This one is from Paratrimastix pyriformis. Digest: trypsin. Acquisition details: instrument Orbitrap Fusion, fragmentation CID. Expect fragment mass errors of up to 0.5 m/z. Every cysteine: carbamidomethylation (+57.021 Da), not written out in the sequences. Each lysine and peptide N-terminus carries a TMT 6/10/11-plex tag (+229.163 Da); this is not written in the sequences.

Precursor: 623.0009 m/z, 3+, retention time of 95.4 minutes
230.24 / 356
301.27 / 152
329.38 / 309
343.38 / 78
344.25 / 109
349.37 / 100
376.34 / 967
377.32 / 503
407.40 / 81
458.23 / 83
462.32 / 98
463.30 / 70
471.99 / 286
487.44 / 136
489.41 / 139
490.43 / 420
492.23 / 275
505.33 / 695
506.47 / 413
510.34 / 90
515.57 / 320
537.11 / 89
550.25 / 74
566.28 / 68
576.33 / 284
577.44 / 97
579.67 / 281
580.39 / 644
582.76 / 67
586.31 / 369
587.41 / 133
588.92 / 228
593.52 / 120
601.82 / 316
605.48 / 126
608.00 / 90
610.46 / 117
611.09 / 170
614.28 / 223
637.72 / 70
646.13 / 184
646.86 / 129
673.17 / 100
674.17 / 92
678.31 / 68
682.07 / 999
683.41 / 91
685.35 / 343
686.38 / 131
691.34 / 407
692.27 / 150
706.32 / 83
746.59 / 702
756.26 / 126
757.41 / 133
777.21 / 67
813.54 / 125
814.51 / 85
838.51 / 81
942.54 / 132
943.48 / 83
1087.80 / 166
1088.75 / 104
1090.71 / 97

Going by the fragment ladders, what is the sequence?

From precursor m/z 623.0009 and charge 3+, the neutral mass comes to 1865.981 Da.

Stepping through the y ions from the C-terminus, beginning from water plus a proton (19.018):
y1 376.34: +357.32 = K(+229.16)
y2 505.33: +128.99 = E
y3 576.33: +71.00 = A
y4 691.34: +115.01 = D
y5 838.51: +147.17 = F
From the final y ion to the full peptide (MH+): 1028.48 = a gap that this step does not resolve

Reading the b ions from the N-terminus, with a proton (1.007) as the start:
b 586.31: +585.30 = a gap that this step does not resolve
b 685.35: +99.04 = V
b 813.54: +128.19 = Q
b 942.54: +129.00 = E

The complement of y 838.51 lies 86.95 from b 942.54: S

Result: <585.30>VQESFDAEK, incomplete where a mass is shown.

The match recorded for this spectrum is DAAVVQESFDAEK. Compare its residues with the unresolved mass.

585.30 = (tmt)-DAAV (calculated 585.333)
Calculated mass 1865.978 Da; observed 1865.981 Da.

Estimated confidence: almost certain, 99%
Peak annotations:
mz,ion
376.34,y1
505.33,y2
576.33,y3
691.34,y4
838.51,y5
586.31,b4
685.35,b5
343.38,b5 2+
813.54,b6
407.40,b6 2+
942.54,b7
471.99,b7 2+
515.57,b8 2+
588.92,b9 2+
682.07,b11 2+
746.59,b12 2+
582.76,y8-H2O 2+
577.44,y3 isotope
587.41,b4 isotope
686.38,b5 isotope
692.27,y4 isotope
814.51,b6 isotope
943.48,b7 isotope